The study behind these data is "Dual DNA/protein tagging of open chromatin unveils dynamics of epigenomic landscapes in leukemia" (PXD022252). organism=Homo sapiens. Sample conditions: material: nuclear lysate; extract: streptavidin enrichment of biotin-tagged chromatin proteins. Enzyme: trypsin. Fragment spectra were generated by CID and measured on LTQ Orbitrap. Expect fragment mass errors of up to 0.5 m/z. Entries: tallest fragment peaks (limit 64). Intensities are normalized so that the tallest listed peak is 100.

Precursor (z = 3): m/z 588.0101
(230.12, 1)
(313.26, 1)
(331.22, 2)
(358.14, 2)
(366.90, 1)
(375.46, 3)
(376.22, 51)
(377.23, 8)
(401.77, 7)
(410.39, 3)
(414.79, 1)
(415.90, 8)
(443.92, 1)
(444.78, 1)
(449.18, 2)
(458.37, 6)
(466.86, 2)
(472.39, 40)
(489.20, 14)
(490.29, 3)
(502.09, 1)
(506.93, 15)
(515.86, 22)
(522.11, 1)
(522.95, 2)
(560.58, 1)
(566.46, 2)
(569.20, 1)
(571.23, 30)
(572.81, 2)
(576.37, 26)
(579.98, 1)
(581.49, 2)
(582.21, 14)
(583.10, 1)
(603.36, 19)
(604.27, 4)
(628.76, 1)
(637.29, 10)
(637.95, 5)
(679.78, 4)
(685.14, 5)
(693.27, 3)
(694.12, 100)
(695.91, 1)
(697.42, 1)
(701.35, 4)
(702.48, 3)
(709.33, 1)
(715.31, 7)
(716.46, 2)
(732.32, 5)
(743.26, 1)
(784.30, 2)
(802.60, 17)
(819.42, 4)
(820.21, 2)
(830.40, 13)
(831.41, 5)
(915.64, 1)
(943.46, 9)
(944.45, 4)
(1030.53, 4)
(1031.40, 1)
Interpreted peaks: y1 +K[TMT6plex] = 376.22, y3 +NL = 603.36, y4 +E = 732.32, y5 +S = 819.42, y5 2+ = 410.39, y6 2+ +L = 466.86, b4 = 701.35, b5 +E = 830.40, b5 2+ = 415.90, b6 +L = 943.46, b6 2+ = 472.39, b7 +S = 1030.53, b7 2+ = 515.86, b10 2+ +ENL = 694.12, y4-NH3 = 715.31, b7-H2O 2+ = 506.93, b2 or y2 = 489.20, b8-H2O 2+ or b3-NH3 = 571.23, y9 2+ or b9 2+ = 637.29, prec-H2O 3+ = 582.21, y1 M+1 = 377.23, y3 M+1 = 604.27, y4-NH3 M+1 = 716.46, b5 M+1 = 831.41, b6 M+1 = 944.45, b7 M+1 = 1031.40
Putative IDs:
  [TMT6plex]-QMVLELSENLK[TMT6plex], 0.99
Monoisotopic mass: 1761.0112 Da; Precursor mass error: -1.5 ppm; Taxon: Homo sapiens; Residues the ladder does not order: Q1-L4, N9-L10